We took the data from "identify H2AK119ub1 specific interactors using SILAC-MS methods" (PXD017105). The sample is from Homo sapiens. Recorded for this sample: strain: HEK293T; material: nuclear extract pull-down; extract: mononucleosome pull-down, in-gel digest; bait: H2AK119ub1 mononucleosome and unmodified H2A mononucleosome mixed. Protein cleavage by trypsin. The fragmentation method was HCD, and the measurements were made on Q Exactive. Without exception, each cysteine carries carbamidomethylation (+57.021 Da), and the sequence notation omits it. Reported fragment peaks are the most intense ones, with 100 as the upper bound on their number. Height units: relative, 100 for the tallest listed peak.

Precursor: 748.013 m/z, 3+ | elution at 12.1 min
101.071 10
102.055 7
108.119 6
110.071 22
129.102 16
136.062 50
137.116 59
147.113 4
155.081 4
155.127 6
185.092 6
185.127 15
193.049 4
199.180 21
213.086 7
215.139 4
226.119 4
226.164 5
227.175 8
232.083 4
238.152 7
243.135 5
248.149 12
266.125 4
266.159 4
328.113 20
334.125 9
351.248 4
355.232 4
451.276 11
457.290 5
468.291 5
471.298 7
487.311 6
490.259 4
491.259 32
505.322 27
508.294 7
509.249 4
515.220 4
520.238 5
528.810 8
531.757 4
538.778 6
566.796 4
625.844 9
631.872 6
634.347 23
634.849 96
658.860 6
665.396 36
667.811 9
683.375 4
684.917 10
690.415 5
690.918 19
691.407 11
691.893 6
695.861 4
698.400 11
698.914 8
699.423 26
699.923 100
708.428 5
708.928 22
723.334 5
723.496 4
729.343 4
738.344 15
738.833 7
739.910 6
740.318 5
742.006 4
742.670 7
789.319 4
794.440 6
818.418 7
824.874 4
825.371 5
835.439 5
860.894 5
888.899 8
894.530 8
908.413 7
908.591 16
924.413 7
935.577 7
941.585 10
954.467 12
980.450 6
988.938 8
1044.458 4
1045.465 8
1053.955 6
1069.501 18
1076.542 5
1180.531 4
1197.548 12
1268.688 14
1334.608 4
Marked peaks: 185.127 (y(1) +R(+10)), 355.232 (y(3) +AV), 665.396 (y(7)), 794.440 (y(8) +E), 954.467 (y(9) +C), 1069.501 (y(10) +D), 1197.548 (y(11) +Q), 1334.608 (y(12) +H), 667.811 (y(12)++), 824.874 (y(15)++ +GEQ), 888.899 (y(17)++ +GA), 924.413 (y(18)++ +A), 988.938 (y(19)++ +E), 266.159 (b(2) +K(+8)E), 908.413 (b(9)), 1045.465 (b(10) +H), 789.319 (b(14)++), 1180.531 (y(11)-NH3), 723.334 (y(13)-NH3++), 1044.458 (y(20)-H2O++), 248.149 (b(2)-H2O), 742.006 (parent-H2O+++), 101.071 (immonium Q), 102.055 (immonium E), 110.071 (immonium H), 825.371 (y(15)++ M+1)
Peptide: K(+8)EEAGAGEQHQDCEPAAAAVR(+10) (high)
PTMs: a heavy SILAC label on K1 and a heavy SILAC label on R21
Elemental formula: C77[13C]12H142N24[15N]6O35S
Calculated monoisotopic mass: 2241.0199 Da
Bonds covered: 12 of 20
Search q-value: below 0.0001
Taxon: Homo sapiens
Measured neutral mass: 2241.017 Da
Stretches of unproven order: K1-E2, G5-A6, G7-Q9, P15-A18, A19-V20